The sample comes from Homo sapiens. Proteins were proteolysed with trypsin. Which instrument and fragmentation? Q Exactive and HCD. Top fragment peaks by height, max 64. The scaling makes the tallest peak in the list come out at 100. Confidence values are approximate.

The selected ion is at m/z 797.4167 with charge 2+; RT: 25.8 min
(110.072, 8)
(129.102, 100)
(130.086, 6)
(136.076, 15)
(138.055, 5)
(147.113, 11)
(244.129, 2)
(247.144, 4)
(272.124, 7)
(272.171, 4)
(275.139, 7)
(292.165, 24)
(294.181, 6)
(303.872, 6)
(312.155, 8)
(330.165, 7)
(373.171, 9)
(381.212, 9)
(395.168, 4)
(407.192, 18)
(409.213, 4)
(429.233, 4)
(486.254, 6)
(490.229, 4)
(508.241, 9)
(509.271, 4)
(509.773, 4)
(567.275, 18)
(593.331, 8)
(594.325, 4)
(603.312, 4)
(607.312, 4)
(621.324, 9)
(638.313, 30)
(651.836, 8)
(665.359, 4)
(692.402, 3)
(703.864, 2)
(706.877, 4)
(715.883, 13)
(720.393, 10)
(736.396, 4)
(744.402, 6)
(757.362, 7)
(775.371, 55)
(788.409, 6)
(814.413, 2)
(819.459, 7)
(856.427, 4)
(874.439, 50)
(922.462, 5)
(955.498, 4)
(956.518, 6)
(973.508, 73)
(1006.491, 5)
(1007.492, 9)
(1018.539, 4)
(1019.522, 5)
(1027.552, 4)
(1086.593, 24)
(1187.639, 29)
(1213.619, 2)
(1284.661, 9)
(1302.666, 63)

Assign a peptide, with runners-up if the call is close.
{"YKDTIVVHAGESFK": "secure"}

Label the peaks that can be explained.
| m/z | ion |
|---|---|
| 129.102 | y1-H2O |
| 973.508 | y9 |
| 1302.666 | y12 |
| 775.371 | y7 |
| 874.439 | y8 |
| 638.313 | y6 |
| 1187.639 | y11 |
| 292.165 | b2 |
| 1086.593 | y10 |
| 567.275 | y5 |
| 407.192 | b3 |
| 136.076 | immonium Y |
| 715.883 | y13^2+ |
| 147.113 | y1 |
| 720.393 | b6 |
| 1284.661 | y12-H2O |
| 508.241 | b4 |
| 381.212 | y3 |
| 621.324 | b5 |
| 312.155 | int(DTI-H2O) |
| 593.331 | a5 |
| 651.836 | y12^2+ |
| 110.072 | immonium H |
| 275.139 | b2-NH3 |
| 330.165 | int(DTI) |
| 819.459 | b7 |
| 757.362 | y7-H2O |
| 130.086 | y1-NH3 |
| 788.409 | precursor-H2O^2+ |
| 956.518 | b8 |
| 294.181 | y2 |
| 429.233 | int(DTIV) |
| 856.427 | y8-H2O |
| 603.312 | b5-H2O |
| 594.325 | y11^2+ |
| 395.168 | int(HAGE) |
| 1027.552 | b9 |
| 955.498 | y9-H2O |
| 490.229 | b4-H2O |
| 607.312 | b11^2+ |
| 706.877 | y13-H2O^2+ |
| 244.129 | int(KD) |
| 1213.619 | b11 |

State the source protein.
Titin (TTN, Q8WZ42), residues 23476 to 23489.

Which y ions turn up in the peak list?
y1, y2, y3, y5, y6, y7, y8, y9, y10, y11, y12 and y13.